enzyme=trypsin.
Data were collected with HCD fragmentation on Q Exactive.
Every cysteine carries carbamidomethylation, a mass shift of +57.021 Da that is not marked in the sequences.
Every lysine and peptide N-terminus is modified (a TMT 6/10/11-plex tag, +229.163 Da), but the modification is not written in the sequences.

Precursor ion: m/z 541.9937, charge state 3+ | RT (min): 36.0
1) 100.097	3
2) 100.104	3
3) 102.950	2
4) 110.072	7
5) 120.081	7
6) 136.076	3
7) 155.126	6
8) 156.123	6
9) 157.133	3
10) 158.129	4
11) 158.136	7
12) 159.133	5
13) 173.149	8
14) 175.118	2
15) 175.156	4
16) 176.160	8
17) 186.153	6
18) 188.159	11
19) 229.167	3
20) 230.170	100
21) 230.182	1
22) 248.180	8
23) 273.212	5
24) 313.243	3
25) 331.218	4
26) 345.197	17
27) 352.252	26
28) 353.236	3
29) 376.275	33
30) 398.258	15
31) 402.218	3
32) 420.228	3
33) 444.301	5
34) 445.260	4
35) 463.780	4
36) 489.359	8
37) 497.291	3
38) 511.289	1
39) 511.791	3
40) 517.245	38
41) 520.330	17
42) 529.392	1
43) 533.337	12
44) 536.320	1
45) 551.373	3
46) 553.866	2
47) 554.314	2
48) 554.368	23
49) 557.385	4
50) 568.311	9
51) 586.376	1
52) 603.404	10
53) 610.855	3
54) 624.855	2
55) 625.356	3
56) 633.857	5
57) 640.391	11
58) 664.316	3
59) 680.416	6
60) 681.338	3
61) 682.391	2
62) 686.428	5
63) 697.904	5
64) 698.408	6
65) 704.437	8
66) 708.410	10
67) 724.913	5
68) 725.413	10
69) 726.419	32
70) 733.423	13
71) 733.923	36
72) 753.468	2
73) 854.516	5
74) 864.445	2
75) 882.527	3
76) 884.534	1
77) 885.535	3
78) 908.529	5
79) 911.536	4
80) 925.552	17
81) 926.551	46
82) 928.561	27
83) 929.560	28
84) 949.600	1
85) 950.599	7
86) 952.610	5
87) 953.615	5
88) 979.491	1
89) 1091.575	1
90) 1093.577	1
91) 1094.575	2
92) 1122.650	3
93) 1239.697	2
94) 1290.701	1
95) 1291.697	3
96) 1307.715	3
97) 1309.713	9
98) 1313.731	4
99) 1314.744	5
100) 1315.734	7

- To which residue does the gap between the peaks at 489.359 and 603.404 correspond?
  The observed gap, 114.045, agrees with the residue mass of asparagine (N), 114.043.

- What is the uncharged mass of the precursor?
  First m/z − 1.00728, then × 3: 1622.959 Da.

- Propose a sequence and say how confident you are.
  * DGDFKNLK	99%

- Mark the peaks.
  Imm-F 120.081; whole tag 230.170; b1 345.197; y1 376.275; b2 402.218; y2 489.359; b5++ 511.289; b3 517.245; precursor-NH3+++ 536.320; y5++ 554.368; b6++ 568.311; y3-NH3 586.376; y3 603.404; b7++ 624.855; b7++ M+1 625.356; y7++ 640.391; b4 664.316

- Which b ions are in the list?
  b1, b2, b3, b4, b5, b6 and b7.

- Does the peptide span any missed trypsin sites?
  1; cleavage was missed after K5.

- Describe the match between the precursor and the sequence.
  The error is -0.5 ppm, given a calculated m/z of 541.9940.

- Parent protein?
  Decorin (DCN, P07585), residues 98 to 105.